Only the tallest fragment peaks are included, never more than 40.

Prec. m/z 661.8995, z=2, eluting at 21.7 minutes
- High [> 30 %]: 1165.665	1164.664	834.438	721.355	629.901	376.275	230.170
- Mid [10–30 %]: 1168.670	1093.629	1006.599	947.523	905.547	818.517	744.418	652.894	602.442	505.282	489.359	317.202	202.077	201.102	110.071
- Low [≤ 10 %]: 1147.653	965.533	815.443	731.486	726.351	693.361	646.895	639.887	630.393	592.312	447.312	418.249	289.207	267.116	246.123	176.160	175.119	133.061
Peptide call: [+229.1629]-STSSEILK[+229.1629]
Chance of being right: 99%
Other contenders: none found
Mods: a TMT 6/10/11-plex tag on the N-terminus and a TMT 6/10/11-plex tag on K8
Calculated mass: 1321.7859 Da
Bonds covered: 7 of 7
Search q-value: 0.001
Protein match: Small ribosomal subunit protein uS13 (rpsM, A0A0N0IVD8)
Location: 28-35
Observed mass: 1321.784 Da
Residues the ladder does not order: none
Explained peaks: whole tag (230.170) | a1 (289.207) | b1 (317.202) | y1 (376.275) | b2 (418.249) | y2 (489.359) | b3 (505.282) | b4 (592.312) | y3 (602.442) | precursor-H2O++ (652.894) | a5 (693.361) | b5 (721.355) | y4 (731.486) | y5 (818.517) | b6 (834.438) | y6 (905.547) | b7 (947.523) | y7 (1006.599)

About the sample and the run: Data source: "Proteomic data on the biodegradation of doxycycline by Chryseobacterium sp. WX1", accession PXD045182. The sample was obtained from Chryseobacterium sp. P567. Sample conditions: strain: WX1; material: cells; time: 24 h; medium: doxycycline degradation medium. Enzyme: trypsin. Data were collected with HCD fragmentation on Orbitrap Exploris 480.